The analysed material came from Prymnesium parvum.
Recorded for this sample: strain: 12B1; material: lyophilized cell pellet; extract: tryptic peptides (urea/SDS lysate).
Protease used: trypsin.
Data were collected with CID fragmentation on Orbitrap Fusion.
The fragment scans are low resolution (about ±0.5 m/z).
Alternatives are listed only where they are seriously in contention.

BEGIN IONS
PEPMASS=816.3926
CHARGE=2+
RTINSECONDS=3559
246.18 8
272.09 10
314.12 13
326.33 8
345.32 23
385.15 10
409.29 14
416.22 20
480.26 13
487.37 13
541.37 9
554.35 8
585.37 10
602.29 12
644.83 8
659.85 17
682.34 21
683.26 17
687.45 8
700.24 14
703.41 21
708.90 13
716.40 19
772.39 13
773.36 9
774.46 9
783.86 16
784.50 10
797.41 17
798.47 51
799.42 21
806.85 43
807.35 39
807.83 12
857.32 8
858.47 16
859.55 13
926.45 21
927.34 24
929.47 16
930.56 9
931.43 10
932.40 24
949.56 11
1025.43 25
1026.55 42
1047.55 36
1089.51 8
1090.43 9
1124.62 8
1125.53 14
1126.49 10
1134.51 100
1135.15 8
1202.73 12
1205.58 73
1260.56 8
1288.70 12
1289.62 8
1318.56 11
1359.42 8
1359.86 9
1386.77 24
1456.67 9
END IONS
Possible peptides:
1) EALLASDNDTDAAVAR (prob. 99%)
PTMs: none | Formula: C66H110N20O28 | Theoretical neutral mass: 1630.7798 Da | Error: -5.6 ppm | Bond coverage: 12 of 15 | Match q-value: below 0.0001 | Protein: Rab-GAP TBC domain-containing protein (AB1Y20_022268, A0AB34JGK5) | Position in protein: 28-43 | Organism: Prymnesium parvum
Fragment matches: 246.18 y2 | 314.12 b3 | 345.32 y3 | 409.29 b4-H2O | 416.22 y4 | 480.26 b5-H2O | 487.37 y5 | 585.37 b6 | 602.29 y6 | 659.85 y13++ | 682.34 b7-H2O | 700.24 b7 | 703.41 y7 | 716.40 y14++ | 797.41 b8-NH3 | 807.35 p-H2O++ | 929.47 b9 | 930.56 b9 M+1 | 932.40 y9 | 1047.55 y10 | 1134.51 y11 | 1205.58 y12 | 1318.56 y13 | 1386.77 b14